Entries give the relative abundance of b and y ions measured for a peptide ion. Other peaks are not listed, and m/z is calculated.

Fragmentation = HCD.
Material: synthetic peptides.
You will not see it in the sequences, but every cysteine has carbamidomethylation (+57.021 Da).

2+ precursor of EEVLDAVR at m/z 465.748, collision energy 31
175.119 251 (y1)
259.092 303 (b2)
274.187 63 (y2)
287.171 21 (y5(2+))
336.706 5 (y6(2+))
345.224 396 (y3)
358.161 72 (b3)
401.227 12 (y7(2+))
460.251 1000 (y4)
573.336 819 (y5)
586.272 3 (b5)
672.404 480 (y6)
801.446 50 (y7)

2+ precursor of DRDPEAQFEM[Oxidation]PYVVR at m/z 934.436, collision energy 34
175.119 611 (y1)
272.135 279 (b2)
274.187 95 (y2)
387.162 1000 (b3)
613.258 245 (b5)
633.372 208 (y5)
780.407 61 (y6)
812.353 88 (b7)
876.922 72 (y14(2+))
959.422 64 (b8)
1088.464 215 (b9)
1235.500 89 (b10)
1481.709 105 (y12)

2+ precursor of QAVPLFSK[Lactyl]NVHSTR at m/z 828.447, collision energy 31
175.119 597 (y1)
200.103 899 (b2)
299.171 1000 (b3)
363.199 270 (y3)
500.258 437 (y4)
509.308 19 (b5)
574.296 530 (y9(2+))
578.822 27 (b10(2+))
599.326 210 (y5)
679.365 371 (y11(2+))
690.867 58 (b12(2+))
1000.517 289 (y8)
1147.585 311 (y9)
1260.670 16 (y10)
1357.722 722 (y11)
1481.775 45 (b13)

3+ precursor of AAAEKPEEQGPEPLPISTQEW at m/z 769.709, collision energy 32
143.081 357 (b2)
205.097 1000 (y1)
214.119 139 (b3)
334.140 100 (y2)
343.161 276 (b4)
413.701 19 (b8(2+))
471.256 128 (b5)
477.730 4 (b9(2+))
563.246 27 (y4)
619.288 97 (b12(2+))
650.278 58 (y5)
667.815 62 (b13(2+))
697.352 332 (b7)
724.357 148 (b14(2+))
763.362 21 (y6)
826.394 115 (b8)
860.415 258 (y7)
954.453 120 (b9)
973.499 11 (y8)
987.494 140 (b19(2+))
1011.474 355 (b10)
1052.016 55 (b20(2+))
1070.552 67 (y9)
1083.023 16 (y19(2+))
1199.594 9 (y10)
1237.570 269 (b12)
1334.622 12 (b13)
1447.706 335 (b14)
1610.770 10 (y14)

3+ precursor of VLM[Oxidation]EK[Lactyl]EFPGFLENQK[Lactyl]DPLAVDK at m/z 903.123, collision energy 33
147.113 281 (y1)
213.160 90 (b2)
262.140 709 (y2)
360.195 87 (b3)
361.208 381 (y3)
432.245 423 (y4)
489.238 59 (b4)
545.329 46 (y5)
642.382 1000 (y6)
689.354 149 (b5)
757.409 394 (y7)
818.396 228 (b6)
957.525 325 (y8)
965.465 438 (b7)
1085.584 65 (y9)
1119.539 198 (b9)
1199.627 195 (y10)
1266.608 135 (b10)
1328.669 134 (y11)
1379.692 74 (b11)
1441.753 60 (y12)

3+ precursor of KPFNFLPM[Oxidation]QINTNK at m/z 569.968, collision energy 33
147.113 425 (y1)
226.155 106 (b2)
261.156 134 (y2)
362.203 110 (y3)
373.223 71 (b3)
374.213 42 (b6(2+))
422.739 27 (b7(2+))
476.246 275 (y4)
481.242 530 (y8(2+))
487.266 199 (b4)
589.330 212 (y5)
634.335 1000 (b5)
717.389 232 (y6)
747.419 703 (b6)
790.401 52 (y13(2+))
864.424 169 (y7)
961.477 346 (y8)
991.507 79 (b8)
1119.566 52 (b9)

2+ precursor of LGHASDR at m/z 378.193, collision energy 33
171.113 84 (b2)
175.119 1000 (y1)
290.146 173 (y2)
379.209 789 (b4)

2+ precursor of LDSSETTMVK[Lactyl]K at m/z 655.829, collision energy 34
147.113 283 (y1)
229.118 792 (b2)
316.150 128 (b3)
347.229 1000 (y2)
390.220 17 (y6(2+))
403.182 18 (b4)
446.297 400 (y3)
577.338 298 (y4)
599.287 13 (y10(2+))
678.385 452 (y5)
779.433 635 (y6)
908.476 323 (y7)
995.508 350 (y8)
1082.540 634 (y9)
1197.567 398 (y10)